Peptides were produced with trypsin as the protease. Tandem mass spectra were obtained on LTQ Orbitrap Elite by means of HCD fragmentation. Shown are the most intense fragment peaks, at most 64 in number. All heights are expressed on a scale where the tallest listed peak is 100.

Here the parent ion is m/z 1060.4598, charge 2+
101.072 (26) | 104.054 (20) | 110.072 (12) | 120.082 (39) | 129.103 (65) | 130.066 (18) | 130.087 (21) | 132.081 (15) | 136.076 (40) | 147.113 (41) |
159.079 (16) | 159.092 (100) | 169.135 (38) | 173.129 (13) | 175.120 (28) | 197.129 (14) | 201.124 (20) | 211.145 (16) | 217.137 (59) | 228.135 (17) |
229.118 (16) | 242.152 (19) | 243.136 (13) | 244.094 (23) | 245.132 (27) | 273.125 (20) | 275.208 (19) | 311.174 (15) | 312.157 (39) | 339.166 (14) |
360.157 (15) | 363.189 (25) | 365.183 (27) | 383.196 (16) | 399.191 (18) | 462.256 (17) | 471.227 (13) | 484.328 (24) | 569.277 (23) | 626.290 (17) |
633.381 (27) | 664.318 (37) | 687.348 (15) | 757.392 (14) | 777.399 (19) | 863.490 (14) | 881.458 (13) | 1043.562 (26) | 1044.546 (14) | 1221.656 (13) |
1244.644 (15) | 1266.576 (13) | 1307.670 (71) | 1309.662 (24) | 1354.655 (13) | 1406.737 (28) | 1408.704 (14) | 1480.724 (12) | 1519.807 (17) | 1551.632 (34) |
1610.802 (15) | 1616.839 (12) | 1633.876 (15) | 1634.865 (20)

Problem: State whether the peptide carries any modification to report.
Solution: Yes - cyclisation to pyroglutamate on the N-terminus.

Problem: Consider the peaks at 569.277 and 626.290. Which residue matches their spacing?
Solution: The interval measures 57.013 and matches glycine (G), residue mass 57.021.

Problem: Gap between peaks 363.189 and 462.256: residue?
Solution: The separation is 99.067, consistent with valine (V) at residue mass 99.068.

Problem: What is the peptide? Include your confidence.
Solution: (-17.03)-QLSAWGEDNEDDISDVTDK
ID confidence: 0.99
Other possibilities: -

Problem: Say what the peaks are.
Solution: {"159.092": "imm W", "129.103": "y1-H2O", "147.113": "y1", "312.157": "b3", "664.318": "y6", "1551.632": "y14", "365.183": "b4-H2O", "101.072": "imm Q", "363.189": "y3", "569.277": "b5", "130.087": "y1-NH3", "777.399": "y7", "626.290": "b6", "462.256": "y4", "383.196": "b4", "197.129": "a2"}

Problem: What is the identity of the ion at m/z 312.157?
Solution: That peak, m/z 312.157, is b3: the first 3 residues (QLS), charge 1+.

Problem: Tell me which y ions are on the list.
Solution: y1, y3, y4, y6, y7 and y14.

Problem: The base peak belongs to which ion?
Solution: The ion at m/z 159.092 is imm W, corresponding to the immonium ion of tryptophan.